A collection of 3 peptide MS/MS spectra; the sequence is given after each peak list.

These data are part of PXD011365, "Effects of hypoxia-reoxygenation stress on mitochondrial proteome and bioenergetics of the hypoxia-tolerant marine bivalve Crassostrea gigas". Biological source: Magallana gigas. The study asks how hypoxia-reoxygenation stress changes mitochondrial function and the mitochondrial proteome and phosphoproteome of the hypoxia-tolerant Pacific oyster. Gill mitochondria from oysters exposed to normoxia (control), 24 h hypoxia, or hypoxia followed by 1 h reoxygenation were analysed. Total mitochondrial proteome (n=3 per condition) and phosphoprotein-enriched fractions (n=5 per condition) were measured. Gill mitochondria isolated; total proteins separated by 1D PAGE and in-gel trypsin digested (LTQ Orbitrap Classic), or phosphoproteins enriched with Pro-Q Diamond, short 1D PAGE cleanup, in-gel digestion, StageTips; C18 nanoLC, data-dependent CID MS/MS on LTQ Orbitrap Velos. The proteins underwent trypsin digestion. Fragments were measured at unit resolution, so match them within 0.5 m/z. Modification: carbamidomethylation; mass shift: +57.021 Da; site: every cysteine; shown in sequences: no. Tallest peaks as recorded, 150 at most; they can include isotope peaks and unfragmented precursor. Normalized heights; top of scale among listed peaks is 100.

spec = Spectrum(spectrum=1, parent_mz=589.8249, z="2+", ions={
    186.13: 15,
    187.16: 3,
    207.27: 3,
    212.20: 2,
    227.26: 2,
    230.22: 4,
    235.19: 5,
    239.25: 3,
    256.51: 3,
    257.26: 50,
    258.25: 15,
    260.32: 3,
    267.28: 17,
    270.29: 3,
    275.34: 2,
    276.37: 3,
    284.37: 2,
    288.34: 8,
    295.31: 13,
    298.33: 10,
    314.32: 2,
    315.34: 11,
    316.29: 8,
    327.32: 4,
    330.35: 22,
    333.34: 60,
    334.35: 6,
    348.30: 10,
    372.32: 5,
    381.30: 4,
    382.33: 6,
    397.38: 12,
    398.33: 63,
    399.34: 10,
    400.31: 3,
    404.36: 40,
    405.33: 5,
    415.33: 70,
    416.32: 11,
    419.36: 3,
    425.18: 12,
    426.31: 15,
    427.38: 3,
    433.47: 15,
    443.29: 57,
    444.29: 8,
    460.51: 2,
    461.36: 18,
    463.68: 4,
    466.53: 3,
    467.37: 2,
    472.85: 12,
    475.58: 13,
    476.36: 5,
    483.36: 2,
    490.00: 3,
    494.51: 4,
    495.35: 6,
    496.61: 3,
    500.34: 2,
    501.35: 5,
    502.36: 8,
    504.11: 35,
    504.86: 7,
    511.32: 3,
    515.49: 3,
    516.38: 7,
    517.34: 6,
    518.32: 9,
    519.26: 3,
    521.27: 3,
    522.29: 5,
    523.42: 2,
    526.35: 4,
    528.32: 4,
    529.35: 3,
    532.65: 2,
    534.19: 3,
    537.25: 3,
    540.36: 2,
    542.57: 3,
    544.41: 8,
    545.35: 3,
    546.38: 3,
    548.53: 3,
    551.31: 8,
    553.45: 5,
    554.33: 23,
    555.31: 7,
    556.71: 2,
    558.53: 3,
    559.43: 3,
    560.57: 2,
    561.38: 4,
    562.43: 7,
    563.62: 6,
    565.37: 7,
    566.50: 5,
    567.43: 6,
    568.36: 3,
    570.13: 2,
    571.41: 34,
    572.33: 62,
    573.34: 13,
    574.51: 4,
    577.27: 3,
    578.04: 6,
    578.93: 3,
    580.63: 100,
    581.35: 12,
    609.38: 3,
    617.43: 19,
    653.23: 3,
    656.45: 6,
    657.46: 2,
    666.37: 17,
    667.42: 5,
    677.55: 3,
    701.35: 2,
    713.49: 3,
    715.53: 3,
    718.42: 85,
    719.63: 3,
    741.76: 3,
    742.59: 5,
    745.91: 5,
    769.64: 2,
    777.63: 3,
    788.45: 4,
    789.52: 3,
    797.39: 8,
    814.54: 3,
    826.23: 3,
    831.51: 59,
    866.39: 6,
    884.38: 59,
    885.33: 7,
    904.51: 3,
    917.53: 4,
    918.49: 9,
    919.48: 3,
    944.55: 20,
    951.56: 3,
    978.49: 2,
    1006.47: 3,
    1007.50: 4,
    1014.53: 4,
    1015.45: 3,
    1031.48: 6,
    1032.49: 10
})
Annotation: b2 at 235.19, y2-H2O at 257.26, b3-H2O at 330.35, b3 at 348.30, b4-H2O at 443.29, b4-H2O iso1 at 444.29, b4 at 461.36, y8^2+ at 472.85, y4 at 502.36, b5 at 562.43, prec-H2O^2+ at 580.63, y5 at 617.43, y6 at 718.42, y7 at 831.51, b8 at 904.51, y8 at 944.55, b9 at 1032.49
Peptide: FSIITDNLQK
Assignment confidence: 99%
Error: +0.8 ppm; Backbone bonds with an ion: 7 of 9

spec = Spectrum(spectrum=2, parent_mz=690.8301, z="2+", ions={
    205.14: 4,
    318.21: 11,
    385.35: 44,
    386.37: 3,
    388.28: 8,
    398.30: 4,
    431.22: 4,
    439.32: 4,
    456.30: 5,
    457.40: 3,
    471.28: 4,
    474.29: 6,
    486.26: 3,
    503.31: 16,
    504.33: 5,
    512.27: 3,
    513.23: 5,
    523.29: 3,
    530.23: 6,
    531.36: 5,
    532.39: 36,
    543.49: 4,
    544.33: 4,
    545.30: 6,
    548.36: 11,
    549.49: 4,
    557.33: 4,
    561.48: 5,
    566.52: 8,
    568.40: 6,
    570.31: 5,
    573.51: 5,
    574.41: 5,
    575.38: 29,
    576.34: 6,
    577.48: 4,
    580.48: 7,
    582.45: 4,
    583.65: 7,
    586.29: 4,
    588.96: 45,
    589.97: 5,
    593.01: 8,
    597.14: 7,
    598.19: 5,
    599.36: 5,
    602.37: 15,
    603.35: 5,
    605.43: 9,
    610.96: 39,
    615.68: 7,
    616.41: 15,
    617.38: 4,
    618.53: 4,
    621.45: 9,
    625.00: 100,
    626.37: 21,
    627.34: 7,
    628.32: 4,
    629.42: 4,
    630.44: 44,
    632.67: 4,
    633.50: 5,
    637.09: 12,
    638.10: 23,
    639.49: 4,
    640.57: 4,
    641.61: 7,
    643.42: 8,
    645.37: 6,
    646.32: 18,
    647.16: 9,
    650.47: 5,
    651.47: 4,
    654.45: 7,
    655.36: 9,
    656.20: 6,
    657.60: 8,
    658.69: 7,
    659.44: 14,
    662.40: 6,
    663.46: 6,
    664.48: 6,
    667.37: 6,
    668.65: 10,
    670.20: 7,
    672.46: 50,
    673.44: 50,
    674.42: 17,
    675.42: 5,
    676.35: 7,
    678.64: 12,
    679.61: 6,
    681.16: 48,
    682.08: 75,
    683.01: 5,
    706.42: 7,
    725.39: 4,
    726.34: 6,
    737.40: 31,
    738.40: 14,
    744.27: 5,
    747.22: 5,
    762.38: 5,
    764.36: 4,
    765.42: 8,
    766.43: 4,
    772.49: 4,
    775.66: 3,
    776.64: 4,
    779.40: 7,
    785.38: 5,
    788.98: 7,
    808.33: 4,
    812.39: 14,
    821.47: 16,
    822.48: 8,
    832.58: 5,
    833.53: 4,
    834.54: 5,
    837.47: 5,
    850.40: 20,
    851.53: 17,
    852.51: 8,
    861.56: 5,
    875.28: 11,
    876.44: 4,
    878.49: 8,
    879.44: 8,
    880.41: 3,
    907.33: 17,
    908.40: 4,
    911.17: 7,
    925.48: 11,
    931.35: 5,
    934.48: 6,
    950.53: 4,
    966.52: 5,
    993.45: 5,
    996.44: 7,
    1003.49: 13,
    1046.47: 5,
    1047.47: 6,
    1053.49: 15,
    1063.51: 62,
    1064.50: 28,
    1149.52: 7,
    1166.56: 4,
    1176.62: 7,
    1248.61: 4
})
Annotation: b2 at 205.14, b3 at 318.21, y3 at 388.28, a5 at 474.29, y4 at 503.31, y4 iso1 at 504.33, y9^2+ at 532.39, b10^2+ at 575.38, y10^2+ at 588.96, b6-NH3 at 599.36, y5 at 602.37, y5 iso1 at 603.35, b6 at 616.41, b6 iso1 at 617.38, b11^2+ at 625.00, prec-H2O^2+ at 682.08, b7-NH3 at 762.38, y6 at 765.42, y6 iso1 at 766.43, b7 at 779.40, b8 at 878.49, y7 at 879.44, y7 iso1 at 880.41, y8 at 966.52, b9 at 993.45, y9 at 1063.51, y9 iso1 at 1064.50, b10 at 1149.52, y10 at 1176.62, b11 at 1248.61
Peptide: GM[Oxidation]LPSNYVDRVN
Assignment confidence: 99%
Error: -3.4 ppm; Backbone bonds with an ion: 10 of 11

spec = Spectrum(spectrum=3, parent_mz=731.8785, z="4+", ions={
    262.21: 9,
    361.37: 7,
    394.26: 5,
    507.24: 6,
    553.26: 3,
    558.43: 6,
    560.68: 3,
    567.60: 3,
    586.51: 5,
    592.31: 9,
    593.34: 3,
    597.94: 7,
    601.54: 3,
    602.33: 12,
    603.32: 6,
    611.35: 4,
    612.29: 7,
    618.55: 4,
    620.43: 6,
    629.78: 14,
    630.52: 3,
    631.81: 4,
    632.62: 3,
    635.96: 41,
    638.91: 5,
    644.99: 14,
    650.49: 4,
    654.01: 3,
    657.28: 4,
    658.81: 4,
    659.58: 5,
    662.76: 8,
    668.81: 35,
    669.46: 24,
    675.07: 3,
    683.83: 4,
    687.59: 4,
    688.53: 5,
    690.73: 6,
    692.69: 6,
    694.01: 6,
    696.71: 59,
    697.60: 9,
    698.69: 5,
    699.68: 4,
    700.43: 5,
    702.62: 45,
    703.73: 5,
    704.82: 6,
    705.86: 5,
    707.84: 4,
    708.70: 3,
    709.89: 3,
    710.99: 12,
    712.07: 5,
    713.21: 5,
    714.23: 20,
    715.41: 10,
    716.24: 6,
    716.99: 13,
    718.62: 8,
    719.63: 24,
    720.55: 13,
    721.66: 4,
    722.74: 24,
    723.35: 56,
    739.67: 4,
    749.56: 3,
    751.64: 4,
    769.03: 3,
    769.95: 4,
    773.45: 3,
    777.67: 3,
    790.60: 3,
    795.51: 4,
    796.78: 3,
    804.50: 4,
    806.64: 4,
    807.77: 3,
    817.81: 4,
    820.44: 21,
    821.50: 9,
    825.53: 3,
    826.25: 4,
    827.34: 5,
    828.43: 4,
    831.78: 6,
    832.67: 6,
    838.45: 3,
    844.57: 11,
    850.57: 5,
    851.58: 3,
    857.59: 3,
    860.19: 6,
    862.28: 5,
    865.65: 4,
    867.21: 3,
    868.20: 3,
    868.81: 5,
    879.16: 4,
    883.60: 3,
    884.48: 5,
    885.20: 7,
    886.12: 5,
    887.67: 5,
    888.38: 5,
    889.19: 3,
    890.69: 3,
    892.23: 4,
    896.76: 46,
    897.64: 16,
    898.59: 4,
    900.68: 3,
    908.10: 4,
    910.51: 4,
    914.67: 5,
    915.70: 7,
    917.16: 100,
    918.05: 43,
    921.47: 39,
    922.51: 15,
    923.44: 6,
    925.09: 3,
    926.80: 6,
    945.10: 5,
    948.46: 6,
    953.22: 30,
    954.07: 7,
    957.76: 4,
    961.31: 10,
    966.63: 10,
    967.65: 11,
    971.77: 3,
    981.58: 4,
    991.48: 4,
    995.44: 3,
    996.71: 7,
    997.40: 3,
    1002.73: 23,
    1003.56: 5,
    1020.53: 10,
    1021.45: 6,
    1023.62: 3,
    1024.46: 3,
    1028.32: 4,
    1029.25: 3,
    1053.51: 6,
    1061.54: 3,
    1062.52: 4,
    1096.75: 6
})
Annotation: y3 at 394.26, y4 at 507.24, b5 at 611.35, b18^3+ at 635.96, b19^3+ at 668.81, y13^2+ at 702.62, y7 at 820.44, y7 iso1 at 821.50, b24^3+ at 844.57, b17^2+ at 896.76, y8 at 921.47, b18^2+ at 953.22, b8 at 966.63, b19^2+ at 1002.73, y9 at 1020.53, y9 iso1 at 1021.45
Peptide: HVNFIQLNDGTGKPAAQIVTSPEICSK
Assignment confidence: 99%
Error: -0.4 ppm; Backbone bonds with an ion: 9 of 26